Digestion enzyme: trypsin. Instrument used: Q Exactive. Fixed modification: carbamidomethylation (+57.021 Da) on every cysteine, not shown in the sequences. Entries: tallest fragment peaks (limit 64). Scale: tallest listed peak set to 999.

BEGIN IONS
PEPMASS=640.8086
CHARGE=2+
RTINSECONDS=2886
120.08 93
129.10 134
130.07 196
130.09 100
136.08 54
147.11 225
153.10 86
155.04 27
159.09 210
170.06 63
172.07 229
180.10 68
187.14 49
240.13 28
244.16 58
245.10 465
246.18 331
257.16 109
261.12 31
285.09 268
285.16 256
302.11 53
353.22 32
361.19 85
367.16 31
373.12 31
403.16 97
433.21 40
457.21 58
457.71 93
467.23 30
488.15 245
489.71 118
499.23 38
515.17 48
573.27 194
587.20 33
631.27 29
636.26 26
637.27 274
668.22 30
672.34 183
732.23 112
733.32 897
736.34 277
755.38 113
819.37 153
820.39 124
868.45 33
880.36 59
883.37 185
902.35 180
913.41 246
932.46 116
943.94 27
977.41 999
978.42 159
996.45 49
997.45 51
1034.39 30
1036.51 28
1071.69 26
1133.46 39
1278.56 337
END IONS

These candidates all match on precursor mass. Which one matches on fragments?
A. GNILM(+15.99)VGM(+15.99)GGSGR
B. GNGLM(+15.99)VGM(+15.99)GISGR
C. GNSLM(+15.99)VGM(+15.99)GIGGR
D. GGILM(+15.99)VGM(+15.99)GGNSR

(A)

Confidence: almost certain
Peaks accounted for: y5 433.21 | y7 637.27 | y8 736.34 | y9 883.37 | b2 172.07 | b3 285.16 | y7-CH4SO 573.27 | y8-CH4SO 672.34 | y9-CH4SO 819.37 | y10-CH4SO 932.46 | b2-NH3 155.04 | a3 257.16